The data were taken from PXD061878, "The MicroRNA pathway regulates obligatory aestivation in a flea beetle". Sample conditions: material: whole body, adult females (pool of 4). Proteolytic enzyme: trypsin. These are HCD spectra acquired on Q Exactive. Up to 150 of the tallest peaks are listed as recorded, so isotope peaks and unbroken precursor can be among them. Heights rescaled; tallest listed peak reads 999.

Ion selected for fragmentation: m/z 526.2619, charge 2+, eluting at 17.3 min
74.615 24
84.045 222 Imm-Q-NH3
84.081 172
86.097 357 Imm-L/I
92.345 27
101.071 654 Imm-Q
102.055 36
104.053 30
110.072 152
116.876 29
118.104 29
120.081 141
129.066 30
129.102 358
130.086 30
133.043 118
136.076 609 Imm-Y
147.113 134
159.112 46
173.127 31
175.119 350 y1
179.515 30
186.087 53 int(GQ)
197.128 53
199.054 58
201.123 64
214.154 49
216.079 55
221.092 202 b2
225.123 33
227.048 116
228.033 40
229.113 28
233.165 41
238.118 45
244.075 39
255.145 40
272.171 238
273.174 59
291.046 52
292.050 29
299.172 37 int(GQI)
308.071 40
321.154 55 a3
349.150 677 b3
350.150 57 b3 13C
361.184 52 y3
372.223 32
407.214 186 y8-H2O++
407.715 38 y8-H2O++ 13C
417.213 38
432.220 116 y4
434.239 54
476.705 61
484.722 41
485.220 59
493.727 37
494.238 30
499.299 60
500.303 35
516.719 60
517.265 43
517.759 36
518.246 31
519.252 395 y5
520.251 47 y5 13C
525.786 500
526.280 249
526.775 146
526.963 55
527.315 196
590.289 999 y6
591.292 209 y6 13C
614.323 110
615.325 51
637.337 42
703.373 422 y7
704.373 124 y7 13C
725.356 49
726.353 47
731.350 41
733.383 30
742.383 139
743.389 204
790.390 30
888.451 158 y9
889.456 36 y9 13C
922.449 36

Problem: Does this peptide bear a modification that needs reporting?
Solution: No modification to report.

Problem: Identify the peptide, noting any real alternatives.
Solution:
1) YGQIASAADR, probability 0.99

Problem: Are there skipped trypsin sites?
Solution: No missed cleavages.

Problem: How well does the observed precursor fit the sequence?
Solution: That is an error of -0.2 ppm, since the calculated m/z is 526.2620.